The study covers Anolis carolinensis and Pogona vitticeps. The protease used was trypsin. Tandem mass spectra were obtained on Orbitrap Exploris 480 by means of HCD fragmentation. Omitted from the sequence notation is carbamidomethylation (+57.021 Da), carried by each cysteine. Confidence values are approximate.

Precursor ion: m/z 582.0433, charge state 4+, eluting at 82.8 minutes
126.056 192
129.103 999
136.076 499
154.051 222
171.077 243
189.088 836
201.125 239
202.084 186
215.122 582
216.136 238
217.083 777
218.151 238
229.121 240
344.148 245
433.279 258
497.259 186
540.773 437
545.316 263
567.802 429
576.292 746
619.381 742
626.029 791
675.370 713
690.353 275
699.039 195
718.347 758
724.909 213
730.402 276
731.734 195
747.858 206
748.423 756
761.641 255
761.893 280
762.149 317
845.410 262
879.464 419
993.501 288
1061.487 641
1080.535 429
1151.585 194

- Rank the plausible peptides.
  SELKMEIDDLASNMESVSKAK
Match probability: 99%

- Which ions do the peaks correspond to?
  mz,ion
129.10,y1-H2O
189.09,a2
217.08,b2
718.35,b6
748.42,y7
576.29,y11++
619.38,y6
1061.49,b9
540.77,y10++
1080.54,y10
879.46,y8
993.50,y9
690.35,y13++
433.28,y4
344.15,int. IDD
229.12,int. ID
201.13,y2-NH3
218.15,y2
216.14,int. SK
747.86,y14++
1151.59,y11
202.08,int. SN
497.26,y9++

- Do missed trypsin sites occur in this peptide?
  The enzyme failed to cut after K4 and K19, giving a count of 2.

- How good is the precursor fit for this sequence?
  Theoretical m/z = 582.0383, thus error = +8.6 ppm.

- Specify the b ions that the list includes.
  b2, b6 and b9.

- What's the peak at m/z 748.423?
  m/z 748.423 is y7: the last 7 residues (ESVSKAK), charge 1+.